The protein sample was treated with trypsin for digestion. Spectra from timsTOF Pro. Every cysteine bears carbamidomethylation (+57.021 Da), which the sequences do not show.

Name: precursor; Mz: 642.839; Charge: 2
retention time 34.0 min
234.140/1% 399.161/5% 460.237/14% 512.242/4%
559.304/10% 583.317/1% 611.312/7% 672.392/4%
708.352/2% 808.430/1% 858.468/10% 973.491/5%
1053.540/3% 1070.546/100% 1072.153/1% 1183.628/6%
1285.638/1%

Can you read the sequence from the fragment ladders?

The 2+ precursor at m/z 642.839 corresponds to a neutral mass of 1283.663 Da.

y series, read from the C-terminus, beginning at water plus a proton (19.018):
y2 234.140: +215.122 = possibly K + S (order not shown)
y4 460.237: +226.097 = possibly E + P (order not shown)
y5 559.304: +99.067 = V
y6 672.392: +113.088 = L/I
y7 858.468: +186.076 = W
y8 973.491: +115.023 = D
y9 1070.546: +97.055 = P
y10 1183.628: +113.082 = L/I
The last y ion falls 101.04 short of MH+, which corresponds to T

Putting the steps together: TLPDWLV[226.097 Da][215.122 Da]. This is not a full sequence. Each L may be isoleucine.

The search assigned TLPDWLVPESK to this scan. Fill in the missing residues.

The gap of 226.097 is PE, calculated 226.095.
The gap of 215.122 is SK, calculated 215.127.
Calculated mass 1283.676 Da; observed 1283.663 Da.

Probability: 0.99
What each peak is:
ion	m/z
y9	1070.546
y4	460.237
y7	858.468
y5	559.304
internal PDWLV	611.312
y10	1183.628
internal PDW	399.161
y8	973.491
y6	672.392
y10-H2O++	583.317
y2	234.140